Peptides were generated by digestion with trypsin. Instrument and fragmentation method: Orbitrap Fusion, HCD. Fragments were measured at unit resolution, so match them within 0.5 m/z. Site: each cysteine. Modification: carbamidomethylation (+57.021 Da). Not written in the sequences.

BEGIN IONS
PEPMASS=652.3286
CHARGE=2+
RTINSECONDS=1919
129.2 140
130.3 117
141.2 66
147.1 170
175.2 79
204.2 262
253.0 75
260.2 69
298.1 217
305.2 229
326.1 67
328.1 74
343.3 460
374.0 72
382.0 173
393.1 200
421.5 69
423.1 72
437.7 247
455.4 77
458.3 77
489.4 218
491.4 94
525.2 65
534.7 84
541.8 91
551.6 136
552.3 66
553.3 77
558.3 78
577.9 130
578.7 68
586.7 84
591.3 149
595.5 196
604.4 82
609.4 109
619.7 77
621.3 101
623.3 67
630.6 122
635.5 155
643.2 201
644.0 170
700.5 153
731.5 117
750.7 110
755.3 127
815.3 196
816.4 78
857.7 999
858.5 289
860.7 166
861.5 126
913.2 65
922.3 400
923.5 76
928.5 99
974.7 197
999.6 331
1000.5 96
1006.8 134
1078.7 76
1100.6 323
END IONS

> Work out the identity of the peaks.
* 129.2 = y1-H2O+
* 147.1 = y1+
* 204.2 = y2+
* 305.2 = y3+
* 489.4 = y5+
* 604.4 = y6+
* 643.2 = parent-H2O++
* 700.5 = b6+
* 815.3 = b7+
* 816.4 = b7+ 13C
* 928.5 = b8+
* 999.6 = b9+
* 1000.5 = b9+ 13C
* 1100.6 = b10+

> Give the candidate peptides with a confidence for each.
AREDLDDLATGK (high)

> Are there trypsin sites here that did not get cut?
The missed-cleavage count is 1, with no cut after R2.

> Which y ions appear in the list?
y1, y2, y3, y5 and y6.

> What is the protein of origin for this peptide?
Pyruvate dehydrogenase [ubiquinone] (poxB, B7KV35), residues 345 to 356.

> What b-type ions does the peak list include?
b6, b7, b8, b9 and b10.